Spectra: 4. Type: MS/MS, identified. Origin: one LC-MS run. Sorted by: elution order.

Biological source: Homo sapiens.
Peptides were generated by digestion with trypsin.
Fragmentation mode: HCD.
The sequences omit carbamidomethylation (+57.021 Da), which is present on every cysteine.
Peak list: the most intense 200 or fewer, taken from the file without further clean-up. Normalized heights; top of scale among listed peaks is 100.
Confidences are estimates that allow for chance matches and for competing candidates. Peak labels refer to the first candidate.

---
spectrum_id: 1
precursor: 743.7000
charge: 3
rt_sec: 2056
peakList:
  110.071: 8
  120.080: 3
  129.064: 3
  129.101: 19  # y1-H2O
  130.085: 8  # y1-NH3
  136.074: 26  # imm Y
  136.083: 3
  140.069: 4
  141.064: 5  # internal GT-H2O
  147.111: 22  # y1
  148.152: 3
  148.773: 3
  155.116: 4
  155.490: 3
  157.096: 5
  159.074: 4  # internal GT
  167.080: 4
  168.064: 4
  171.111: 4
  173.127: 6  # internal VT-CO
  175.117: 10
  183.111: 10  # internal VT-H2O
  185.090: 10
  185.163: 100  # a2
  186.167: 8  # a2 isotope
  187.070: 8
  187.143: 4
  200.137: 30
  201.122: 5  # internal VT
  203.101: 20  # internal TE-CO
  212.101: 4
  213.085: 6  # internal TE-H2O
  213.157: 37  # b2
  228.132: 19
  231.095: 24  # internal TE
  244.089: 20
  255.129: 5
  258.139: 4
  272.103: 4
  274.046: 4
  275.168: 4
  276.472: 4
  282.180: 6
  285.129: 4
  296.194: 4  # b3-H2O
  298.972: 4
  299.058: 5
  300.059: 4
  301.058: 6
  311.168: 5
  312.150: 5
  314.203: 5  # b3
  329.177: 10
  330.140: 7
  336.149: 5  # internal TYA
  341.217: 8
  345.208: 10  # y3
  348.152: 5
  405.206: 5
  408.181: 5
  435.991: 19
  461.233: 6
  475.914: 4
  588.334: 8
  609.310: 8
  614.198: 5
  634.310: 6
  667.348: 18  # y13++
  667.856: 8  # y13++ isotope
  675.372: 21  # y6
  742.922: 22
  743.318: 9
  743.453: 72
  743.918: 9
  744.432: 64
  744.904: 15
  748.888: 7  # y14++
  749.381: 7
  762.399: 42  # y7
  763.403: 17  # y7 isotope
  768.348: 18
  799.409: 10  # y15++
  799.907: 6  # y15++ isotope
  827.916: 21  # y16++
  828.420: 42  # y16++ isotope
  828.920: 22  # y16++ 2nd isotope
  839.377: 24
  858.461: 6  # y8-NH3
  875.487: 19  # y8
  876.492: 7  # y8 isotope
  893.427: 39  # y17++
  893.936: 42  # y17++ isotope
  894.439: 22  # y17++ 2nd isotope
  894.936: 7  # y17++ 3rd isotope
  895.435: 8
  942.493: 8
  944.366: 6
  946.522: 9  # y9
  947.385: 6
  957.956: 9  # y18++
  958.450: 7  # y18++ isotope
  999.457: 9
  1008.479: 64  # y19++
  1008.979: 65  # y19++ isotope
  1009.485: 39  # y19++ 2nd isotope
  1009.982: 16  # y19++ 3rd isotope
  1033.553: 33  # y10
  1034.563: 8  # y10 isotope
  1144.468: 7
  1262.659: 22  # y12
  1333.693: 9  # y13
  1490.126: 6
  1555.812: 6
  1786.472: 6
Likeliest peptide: LVTEMGTYATQSALSSSRPTK as its M+1 isotope
Confidence: fairly confident
Runners-up: n/a
PTMs: none | Molecular formula: C94H158N26O34S | Matched intensity: 61% | Organism: Homo sapiens | Observed mass: 2228.078 Da (M+1 peak) | Order not shown by the fragments: L1-V2, T10-Q11, S16-R18, P19-T20

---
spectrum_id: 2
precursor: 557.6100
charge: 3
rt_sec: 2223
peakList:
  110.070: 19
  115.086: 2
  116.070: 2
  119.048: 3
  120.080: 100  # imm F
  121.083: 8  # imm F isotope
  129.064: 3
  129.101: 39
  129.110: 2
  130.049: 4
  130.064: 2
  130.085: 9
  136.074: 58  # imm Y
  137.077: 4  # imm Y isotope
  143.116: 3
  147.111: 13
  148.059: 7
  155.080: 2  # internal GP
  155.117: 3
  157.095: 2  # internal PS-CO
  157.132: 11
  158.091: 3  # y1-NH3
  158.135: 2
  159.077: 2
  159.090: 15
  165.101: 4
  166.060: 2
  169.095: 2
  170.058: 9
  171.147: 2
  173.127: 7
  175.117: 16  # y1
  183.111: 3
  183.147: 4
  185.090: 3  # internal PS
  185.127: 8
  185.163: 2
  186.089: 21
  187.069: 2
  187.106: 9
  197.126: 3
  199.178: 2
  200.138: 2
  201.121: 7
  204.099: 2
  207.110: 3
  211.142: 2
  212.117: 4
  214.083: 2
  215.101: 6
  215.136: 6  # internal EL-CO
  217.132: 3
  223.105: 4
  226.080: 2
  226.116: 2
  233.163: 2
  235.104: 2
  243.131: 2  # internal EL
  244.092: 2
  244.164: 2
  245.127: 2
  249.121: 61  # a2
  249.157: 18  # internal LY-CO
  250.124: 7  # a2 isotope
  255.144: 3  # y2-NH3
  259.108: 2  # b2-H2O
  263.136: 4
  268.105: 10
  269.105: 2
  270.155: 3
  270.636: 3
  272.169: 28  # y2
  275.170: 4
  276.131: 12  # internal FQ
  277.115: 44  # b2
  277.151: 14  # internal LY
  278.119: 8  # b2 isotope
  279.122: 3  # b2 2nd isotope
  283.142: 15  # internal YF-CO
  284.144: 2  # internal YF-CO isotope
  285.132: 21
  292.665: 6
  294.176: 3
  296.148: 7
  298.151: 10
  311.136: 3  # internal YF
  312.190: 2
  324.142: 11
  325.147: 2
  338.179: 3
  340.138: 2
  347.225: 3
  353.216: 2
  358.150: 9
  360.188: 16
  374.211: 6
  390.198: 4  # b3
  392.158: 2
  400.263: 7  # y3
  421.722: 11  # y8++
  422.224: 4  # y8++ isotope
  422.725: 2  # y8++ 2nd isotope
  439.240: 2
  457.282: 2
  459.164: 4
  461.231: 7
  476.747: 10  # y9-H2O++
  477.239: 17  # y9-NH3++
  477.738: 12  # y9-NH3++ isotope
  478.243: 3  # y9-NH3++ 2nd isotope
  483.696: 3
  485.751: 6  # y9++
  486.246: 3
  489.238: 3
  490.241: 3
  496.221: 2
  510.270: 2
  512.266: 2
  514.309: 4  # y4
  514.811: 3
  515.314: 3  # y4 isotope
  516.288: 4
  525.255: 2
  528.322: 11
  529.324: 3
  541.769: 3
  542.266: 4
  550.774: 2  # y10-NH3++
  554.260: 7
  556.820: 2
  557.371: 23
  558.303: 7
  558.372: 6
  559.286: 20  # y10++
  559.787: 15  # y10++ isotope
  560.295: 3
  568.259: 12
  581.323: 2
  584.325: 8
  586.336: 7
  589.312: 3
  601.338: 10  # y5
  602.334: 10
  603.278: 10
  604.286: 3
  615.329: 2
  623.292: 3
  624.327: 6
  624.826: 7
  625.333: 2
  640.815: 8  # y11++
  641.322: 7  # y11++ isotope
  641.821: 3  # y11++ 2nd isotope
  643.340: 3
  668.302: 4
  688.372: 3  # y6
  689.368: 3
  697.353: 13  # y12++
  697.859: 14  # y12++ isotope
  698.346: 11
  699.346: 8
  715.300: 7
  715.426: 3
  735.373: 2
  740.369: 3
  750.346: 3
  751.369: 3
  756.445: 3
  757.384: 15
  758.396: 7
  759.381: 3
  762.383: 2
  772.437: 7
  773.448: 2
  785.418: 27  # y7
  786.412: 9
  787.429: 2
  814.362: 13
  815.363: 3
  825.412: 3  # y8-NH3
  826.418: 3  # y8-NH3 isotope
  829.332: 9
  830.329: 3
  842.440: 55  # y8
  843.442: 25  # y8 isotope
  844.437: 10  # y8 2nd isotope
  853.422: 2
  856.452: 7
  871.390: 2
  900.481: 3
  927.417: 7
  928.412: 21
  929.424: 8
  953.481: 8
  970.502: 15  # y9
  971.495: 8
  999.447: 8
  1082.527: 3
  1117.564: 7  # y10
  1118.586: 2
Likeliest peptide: FELYFQGPSSNKPR as its M+1 isotope
Confidence: fairly confident
Runners-up: n/a
PTMs: none | Molecular formula: C77H112N20O22 | Matched intensity: 48% | Organism: Homo sapiens | Observed mass: 1669.808 Da (M+1 peak) | Order not shown by the fragments: F1-E2

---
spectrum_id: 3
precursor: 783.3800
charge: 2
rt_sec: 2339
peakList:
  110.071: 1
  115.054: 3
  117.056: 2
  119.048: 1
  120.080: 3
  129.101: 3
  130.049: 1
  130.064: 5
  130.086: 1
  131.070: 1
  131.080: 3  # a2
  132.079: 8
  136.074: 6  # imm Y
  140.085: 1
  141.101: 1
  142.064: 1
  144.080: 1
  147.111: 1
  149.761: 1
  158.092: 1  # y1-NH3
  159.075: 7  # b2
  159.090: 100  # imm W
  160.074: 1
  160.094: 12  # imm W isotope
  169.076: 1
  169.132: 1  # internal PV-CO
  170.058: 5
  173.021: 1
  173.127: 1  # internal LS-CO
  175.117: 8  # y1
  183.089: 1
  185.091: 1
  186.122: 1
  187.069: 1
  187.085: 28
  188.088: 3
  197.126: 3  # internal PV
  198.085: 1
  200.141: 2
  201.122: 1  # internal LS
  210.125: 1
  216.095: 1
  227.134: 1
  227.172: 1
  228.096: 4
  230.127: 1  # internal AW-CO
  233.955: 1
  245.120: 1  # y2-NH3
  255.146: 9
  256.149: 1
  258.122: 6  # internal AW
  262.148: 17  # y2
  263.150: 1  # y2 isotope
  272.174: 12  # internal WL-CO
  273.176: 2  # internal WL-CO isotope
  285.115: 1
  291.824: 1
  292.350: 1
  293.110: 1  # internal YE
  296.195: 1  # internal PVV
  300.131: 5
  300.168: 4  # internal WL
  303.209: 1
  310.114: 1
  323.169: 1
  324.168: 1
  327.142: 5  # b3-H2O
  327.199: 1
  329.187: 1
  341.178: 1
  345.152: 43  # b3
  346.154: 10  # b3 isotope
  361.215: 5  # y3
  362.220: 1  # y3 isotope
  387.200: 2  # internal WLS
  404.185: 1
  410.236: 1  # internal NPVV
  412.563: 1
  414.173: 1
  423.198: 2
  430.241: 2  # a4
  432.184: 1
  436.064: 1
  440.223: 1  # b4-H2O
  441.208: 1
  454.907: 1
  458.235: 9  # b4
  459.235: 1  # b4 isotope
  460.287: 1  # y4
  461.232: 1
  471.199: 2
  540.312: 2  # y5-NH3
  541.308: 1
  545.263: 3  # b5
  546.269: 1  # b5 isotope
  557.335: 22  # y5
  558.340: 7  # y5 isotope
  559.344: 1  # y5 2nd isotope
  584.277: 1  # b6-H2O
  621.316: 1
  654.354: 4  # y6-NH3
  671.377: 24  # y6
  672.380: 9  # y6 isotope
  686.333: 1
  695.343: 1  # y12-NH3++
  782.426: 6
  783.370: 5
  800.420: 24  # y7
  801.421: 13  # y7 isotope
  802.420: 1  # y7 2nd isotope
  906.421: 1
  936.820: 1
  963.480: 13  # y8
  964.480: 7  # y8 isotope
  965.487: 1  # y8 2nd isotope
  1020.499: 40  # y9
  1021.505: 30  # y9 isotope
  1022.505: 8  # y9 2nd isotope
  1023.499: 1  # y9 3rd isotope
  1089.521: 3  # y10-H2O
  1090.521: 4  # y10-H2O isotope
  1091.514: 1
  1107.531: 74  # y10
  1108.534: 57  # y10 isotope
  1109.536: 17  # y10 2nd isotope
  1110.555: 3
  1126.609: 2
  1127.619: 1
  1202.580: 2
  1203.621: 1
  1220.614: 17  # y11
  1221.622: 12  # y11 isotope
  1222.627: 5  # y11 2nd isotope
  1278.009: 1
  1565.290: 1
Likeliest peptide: SAWLSGYENPVVSR as its M+1 isotope
Confidence: fairly confident
Runners-up: n/a
PTMs: none | Molecular formula: C70H105N19O22 | Matched intensity: 82% | Organism: Homo sapiens | Observed mass: 1564.745 Da (M+1 peak) | Order not shown by the fragments: S1-A2

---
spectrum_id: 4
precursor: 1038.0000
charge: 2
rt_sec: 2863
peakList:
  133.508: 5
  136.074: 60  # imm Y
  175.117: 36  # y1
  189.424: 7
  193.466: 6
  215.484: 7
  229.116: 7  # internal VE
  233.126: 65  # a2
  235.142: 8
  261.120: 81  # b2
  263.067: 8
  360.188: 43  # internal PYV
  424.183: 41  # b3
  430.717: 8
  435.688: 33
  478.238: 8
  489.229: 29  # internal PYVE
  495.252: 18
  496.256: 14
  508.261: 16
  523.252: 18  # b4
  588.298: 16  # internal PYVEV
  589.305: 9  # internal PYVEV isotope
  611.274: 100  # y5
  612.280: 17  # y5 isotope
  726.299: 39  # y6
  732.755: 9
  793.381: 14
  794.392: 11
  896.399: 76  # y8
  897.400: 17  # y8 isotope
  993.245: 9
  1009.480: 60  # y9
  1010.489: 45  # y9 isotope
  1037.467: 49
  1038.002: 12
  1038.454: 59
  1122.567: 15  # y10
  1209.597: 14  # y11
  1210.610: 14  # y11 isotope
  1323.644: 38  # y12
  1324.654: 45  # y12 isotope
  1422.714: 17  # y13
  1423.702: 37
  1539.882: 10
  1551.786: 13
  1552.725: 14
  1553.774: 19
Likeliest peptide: YPYVEVNSILGIDSAYDR as its M+1 isotope
Confidence: fairly confident
Runners-up: YPYVEVN[+0.9840]SILGIDSAYDR [doubtful]
Deamidation and a 13C precursor both add about 1 Da.
PTMs: none | Molecular formula: C94H140N22O31 | Matched intensity: 70% | Organism: Homo sapiens | Observed mass: 2073.985 Da (M+1 peak) | Order not shown by the fragments: Y1-P2, G11-I12, S14-D17